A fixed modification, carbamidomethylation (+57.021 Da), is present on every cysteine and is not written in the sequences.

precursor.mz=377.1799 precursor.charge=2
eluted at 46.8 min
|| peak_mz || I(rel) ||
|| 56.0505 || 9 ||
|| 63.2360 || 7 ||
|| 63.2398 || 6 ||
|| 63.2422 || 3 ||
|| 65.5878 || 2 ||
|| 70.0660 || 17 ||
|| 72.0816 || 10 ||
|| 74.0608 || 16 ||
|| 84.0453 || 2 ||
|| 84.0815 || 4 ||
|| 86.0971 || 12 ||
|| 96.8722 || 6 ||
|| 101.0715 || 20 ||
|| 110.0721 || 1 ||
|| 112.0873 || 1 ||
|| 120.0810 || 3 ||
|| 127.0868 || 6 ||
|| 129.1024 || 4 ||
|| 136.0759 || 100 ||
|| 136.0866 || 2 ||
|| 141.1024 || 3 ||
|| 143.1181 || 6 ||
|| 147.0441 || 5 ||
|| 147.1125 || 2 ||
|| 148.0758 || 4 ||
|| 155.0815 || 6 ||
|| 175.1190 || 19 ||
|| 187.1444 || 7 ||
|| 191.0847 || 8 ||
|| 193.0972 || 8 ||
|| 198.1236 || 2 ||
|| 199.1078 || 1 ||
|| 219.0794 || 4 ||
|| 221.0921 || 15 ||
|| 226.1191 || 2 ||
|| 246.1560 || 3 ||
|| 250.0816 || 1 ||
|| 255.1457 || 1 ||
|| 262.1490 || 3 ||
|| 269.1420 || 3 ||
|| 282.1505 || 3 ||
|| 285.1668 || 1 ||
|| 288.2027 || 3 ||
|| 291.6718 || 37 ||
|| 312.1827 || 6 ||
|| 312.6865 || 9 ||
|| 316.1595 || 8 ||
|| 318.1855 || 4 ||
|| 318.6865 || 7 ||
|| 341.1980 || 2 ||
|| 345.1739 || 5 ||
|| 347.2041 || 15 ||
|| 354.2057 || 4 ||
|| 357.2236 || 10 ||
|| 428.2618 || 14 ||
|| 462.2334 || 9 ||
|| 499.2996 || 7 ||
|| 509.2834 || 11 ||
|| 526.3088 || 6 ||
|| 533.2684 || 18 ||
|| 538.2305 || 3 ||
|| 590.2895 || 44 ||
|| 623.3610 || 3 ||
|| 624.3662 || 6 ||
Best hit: YGADTAR 0.99
PTMs: none
Molecular formula: C31H48N10O12
Calculated mass: 752.3453 Da
Precursor error: -0.1 ppm
Share of listed intensity explained: 44%
Backbone bonds with an ion: 6 of 6
Neutral mass: 752.345 Da
Order not shown by the fragments: none
Assignments: y1 = 175.1190; y2 = 246.1560; y3 = 347.2041; y4 = 462.2334; y5 = 533.2684; y6 = 590.2895; b2 = 221.0921; a2 = 193.0972; T immonium = 74.0608; R-NH3 immonium = 112.0873; Y immonium = 136.0759

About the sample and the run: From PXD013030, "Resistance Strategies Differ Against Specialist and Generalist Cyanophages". Conditions of this sample: organism: Synechococcus; treatment: cyanophage infection. The digesting enzyme was trypsin. The peptide ions were fragmented by HCD; the mass spectrometer was Q Exactive.